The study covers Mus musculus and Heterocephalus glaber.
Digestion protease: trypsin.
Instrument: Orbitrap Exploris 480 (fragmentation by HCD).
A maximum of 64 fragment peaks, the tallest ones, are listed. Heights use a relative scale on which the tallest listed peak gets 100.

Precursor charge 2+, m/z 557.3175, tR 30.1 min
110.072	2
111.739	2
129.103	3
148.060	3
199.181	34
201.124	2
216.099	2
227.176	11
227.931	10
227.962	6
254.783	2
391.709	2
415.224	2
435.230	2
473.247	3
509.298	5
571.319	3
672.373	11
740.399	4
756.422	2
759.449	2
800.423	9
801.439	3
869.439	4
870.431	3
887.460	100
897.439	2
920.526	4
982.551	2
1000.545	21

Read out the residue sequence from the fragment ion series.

In neutral form, the 2+ precursor at m/z 557.3175 has a mass of 1112.620 Da.

The y ions, taken from the C-terminus, build up from water plus a proton (19.018):
y1 148.060: +129.042 = E
y 415.224: +267.164 = an unread stretch
y 571.319: +156.095 = R
y 672.373: +101.054 = T
y 800.423: +128.050 = Q
y 887.460: +87.037 = S
y 1000.545: +113.085 = L/I
The whole peptide (MH+) lies 113.08 above the last y ion, matching L/I

b-ion series, N-terminus onward, starting at 1.007 (a proton):
b2 227.176: +226.169 = maybe L/I + L/I
b 756.422: +529.246 = an unread stretch
Delta mass, final b ion to full peptide (MH+ minus water): 339.20 = an unread stretch

Given the precursor mass, the b ion at 756.422 and the y ion at 415.224 break bonds that are 57.01 apart: G
Given the precursor mass, the b ion at 756.422 and the y ion at 148.060 break bonds that are 210.15 apart: maybe L/I + P; order not shown

These singly charged ions give only part of the sequence: LLSQTRG<gap 210.15>E. Each L may be isoleucine.

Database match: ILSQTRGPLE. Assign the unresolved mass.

The gap of 210.15 is PL, calculated 210.137.
Its calculated mass is 1112.619 Da, and the precursor gives 1112.620.

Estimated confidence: 99%
Fragment ions:
- 148.060: y1
- 415.224: y4
- 571.319: y5
- 672.373: y6
- 800.423: y7
- 887.460: y8
- 1000.545: y9
- 227.176: b2
- 756.422: b7
- 391.709: y7-H2O++
- 869.439: y8-H2O
- 870.431: y8-NH3
- 435.230: y8-H2O++
- 982.551: y9-H2O
- 199.181: a2
- 201.124: internal-LS
- 216.099: internal-SQ
- 473.247: internal-SQTR